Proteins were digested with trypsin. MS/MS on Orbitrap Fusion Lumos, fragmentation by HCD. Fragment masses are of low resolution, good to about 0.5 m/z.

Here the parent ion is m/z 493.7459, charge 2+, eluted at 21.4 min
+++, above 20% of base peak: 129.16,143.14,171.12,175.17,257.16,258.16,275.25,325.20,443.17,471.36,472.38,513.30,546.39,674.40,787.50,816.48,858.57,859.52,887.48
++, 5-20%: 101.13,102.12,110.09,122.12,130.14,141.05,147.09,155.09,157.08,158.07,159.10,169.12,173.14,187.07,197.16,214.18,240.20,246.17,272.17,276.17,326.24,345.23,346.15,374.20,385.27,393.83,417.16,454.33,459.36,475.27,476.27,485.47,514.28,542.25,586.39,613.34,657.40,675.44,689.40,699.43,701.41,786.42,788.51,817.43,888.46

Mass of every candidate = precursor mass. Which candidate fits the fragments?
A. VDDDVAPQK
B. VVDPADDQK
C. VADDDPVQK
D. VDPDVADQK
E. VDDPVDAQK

Option C. Matching b and y ions: 6 for A, 4 for B, 10 for C, 4 for D and 5 for E.

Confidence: confident, 99%
Peak identities: y4 = 471.36, a2 = 143.14, y1-H2O = 129.16, b2 = 171.12, y8 = 887.48, y7 = 816.48, y2 = 275.25, a3 = 258.16, y4 iso1 = 472.38, y1 = 147.09, y8 iso1 = 888.46, y5 = 586.39, y6 = 701.41, y7 iso1 = 817.43, b6 = 613.34, y3 = 374.20, y4-NH3 = 454.33